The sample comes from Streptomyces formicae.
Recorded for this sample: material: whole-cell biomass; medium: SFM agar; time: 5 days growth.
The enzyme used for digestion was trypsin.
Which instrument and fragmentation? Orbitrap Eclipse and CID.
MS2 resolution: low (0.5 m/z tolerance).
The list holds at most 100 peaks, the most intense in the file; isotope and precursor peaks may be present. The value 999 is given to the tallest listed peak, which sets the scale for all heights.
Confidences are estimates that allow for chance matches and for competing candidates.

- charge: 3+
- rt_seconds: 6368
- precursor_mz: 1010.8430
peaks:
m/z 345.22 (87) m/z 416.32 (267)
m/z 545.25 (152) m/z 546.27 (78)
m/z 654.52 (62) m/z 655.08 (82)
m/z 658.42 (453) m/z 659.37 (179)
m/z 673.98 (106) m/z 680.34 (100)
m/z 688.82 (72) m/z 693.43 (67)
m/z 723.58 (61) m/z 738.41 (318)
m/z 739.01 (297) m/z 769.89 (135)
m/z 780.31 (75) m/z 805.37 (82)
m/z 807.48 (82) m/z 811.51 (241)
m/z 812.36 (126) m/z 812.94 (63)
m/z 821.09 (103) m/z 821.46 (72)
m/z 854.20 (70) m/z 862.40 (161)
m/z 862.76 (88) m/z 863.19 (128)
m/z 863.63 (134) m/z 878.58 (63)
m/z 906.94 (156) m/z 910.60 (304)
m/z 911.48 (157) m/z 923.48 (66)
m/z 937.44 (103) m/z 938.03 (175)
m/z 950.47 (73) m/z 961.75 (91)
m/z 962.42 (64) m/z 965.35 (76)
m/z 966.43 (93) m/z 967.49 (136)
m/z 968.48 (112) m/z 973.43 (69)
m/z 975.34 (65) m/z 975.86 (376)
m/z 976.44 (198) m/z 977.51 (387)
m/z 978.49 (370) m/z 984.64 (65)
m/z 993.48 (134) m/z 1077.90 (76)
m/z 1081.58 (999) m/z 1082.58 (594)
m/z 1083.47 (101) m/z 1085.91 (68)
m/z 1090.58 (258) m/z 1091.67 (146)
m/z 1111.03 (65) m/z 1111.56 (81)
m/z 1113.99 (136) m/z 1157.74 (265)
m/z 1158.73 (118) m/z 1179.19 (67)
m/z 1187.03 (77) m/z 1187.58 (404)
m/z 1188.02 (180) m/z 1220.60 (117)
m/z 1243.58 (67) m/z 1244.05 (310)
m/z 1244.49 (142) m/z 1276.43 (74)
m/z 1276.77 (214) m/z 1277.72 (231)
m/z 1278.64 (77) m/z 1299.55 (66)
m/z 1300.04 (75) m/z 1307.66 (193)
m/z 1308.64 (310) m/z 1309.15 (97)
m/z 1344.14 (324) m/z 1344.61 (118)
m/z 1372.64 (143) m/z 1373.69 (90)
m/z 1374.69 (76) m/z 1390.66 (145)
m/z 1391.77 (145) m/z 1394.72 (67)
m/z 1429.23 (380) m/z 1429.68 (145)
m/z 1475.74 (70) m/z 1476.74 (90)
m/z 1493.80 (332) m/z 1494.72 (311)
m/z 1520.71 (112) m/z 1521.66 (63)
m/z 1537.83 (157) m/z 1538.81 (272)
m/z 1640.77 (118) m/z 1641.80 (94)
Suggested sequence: (tmtpro)-TEFEVGNPESVFNGEIDGFLEAGIR (prob. 0.99)
Modified residues: a TMTpro tag on the N-terminus; Formula: C129[13C]7H205N31[15N]2O45; Calculated mass: 3029.4943 Da; Error: +4.2 ppm; Protein match: Peptide chain release factor 2 (prfB, A0A291Q8M4); Location: 321-345; Organism: Streptomyces formicae; Residues whose order the peaks leave open: T1-E4, P8-E9, D17-G18, G23-R25
Interpreted peaks: 345.22 = y3; 416.32 = y4; 545.25 = y5; 658.42 = y6; 805.37 = y7; 977.51 = y9; 1090.58 = y10; 1276.77 = y12; 1390.66 = y13; 1537.83 = y14; 862.76 = y16(2+); 975.86 = y18(2+); 811.51 = b4; 910.60 = b5; 967.49 = b6; 1081.58 = b7; 1307.66 = b9; 1394.72 = b10; 1493.80 = b11; 1640.77 = b12; 821.09 = b12(2+); 906.94 = b14(2+); 1187.03 = b19(2+); 1244.05 = b20(2+); 1344.14 = b22(2+); 1475.74 = b11-18; 1476.74 = b11-17; 659.37 = y6 isotope; 812.36 = b4 isotope; 911.48 = b5 isotope; 1082.58 = b7 isotope; 1091.67 = y10 isotope; 1391.77 = y13 isotope; 1494.72 = b11 isotope; 1641.80 = b12 isotope